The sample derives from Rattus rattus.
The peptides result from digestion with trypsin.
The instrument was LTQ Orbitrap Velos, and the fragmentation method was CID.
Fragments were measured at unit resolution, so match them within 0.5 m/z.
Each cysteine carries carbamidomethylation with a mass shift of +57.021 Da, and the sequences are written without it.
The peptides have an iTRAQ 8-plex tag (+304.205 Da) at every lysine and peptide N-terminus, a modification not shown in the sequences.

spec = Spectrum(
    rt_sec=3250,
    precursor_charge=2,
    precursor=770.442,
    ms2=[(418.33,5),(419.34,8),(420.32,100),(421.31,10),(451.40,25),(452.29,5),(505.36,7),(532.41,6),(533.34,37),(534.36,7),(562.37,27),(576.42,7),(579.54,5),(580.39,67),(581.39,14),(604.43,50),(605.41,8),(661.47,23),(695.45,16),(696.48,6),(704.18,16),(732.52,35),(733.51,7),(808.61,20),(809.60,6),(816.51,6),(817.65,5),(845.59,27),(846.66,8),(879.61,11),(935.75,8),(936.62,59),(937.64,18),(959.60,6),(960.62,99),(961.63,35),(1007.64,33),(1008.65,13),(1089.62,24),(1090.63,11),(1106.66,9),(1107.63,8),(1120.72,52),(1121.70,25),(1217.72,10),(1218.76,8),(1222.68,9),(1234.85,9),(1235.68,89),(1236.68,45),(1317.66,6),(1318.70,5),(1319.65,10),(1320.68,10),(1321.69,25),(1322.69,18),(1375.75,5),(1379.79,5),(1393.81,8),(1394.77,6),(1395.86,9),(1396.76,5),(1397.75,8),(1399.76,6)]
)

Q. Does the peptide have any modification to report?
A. No, none to report.

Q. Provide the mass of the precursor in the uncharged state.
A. Neutral mass: 1538.869 Da; formula: (m/z − 1.00728) × 2.

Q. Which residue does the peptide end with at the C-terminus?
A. K, lysine.

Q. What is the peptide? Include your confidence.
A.
- DLAGALDEK (confidence 99%)

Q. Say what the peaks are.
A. 420.32: b1, 421.31: b1 13C, 451.40: y1, 452.29: y1 13C, 505.36: a2, 533.34: b2, 534.36: b2 13C, 562.37: y2-H2O, 576.42: a3, 580.39: y2, 581.39: y2 13C, 604.43: b3, 605.41: b3 13C, 661.47: b4, 695.45: y3, 696.48: y3 13C, 732.52: b5, 733.51: b5 13C, 808.61: y4, 809.60: y4 13C, 845.59: b6, 846.66: b6 13C, 879.61: y5, 936.62: y6, 937.64: y6 13C, 960.62: b7, 961.63: b7 13C, 1007.64: y7, 1008.65: y7 13C, 1089.62: b8, 1090.63: b8 13C, 1120.72: y8, 1121.70: y8 13C

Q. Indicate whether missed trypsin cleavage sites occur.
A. No, none.

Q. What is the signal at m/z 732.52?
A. The peak at m/z 732.52 belongs to b5, i.e. the first 5 residues (DLAGA), charge 1+.

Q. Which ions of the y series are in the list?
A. y1, y2, y3, y4, y5, y6, y7 and y8.

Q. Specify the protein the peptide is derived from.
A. Similar to ADP-ribosylation factor-like 10B (Predicted) (Arl8a, A6ICE2, Rattus norvegicus), residues 133 to 141.